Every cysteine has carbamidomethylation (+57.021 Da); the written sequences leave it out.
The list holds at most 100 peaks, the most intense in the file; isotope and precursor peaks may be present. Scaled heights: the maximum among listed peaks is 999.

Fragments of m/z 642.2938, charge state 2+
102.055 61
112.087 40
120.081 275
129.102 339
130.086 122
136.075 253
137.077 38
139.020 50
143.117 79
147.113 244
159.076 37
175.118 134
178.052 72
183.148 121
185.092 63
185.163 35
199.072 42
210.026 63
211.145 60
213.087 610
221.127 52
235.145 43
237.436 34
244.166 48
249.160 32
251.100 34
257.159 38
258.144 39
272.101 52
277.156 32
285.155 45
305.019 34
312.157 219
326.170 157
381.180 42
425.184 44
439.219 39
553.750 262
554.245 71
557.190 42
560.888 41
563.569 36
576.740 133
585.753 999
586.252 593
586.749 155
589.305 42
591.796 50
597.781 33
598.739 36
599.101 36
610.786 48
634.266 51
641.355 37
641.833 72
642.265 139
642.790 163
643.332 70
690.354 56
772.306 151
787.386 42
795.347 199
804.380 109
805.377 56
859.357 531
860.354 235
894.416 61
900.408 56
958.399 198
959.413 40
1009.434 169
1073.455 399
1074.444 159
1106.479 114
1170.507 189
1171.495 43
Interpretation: IPDVSGM[Oxidation]EYEK, very strong, 99%
Mods: oxidation on M7; Chemical formula: C55H86N12O21S; Backbone bonds with an ion: 7 of 10; Protein: Serine/threonine-protein kinase PrkC (prkC, O34507); Protein positions: 362-372; Residues the ladder does not order: G6-E8, Y9-E10
Peaks accounted for: 147.113 y1, 439.219 y3, 772.306 y6, 859.357 y7, 1073.455 y9, 1170.507 y10, 585.753 y10(2+), 211.145 b2, 326.170 b3, 129.102 y1-H2O, 130.086 y1-NH3, 258.144 y2-H2O, 894.416 y8-CH4SO, 553.750 y10-CH4SO(2+), 576.740 y10-H2O(2+), 183.148 a2, 185.092 int PD-CO, 213.087 int PD, 312.157 int PDV, 102.055 immonium E, 136.075 immonium Y, 137.077 immonium Y+i, 586.252 y10(2+)+i, 586.749 y10(2+)+2i, 860.354 y7+i

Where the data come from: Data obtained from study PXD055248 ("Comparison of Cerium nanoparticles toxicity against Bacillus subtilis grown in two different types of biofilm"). Source species: Bacillus subtilis. Sample conditions: strain: NCIB3610. The enzyme used for digestion was trypsin. Spectra were acquired on Q Exactive.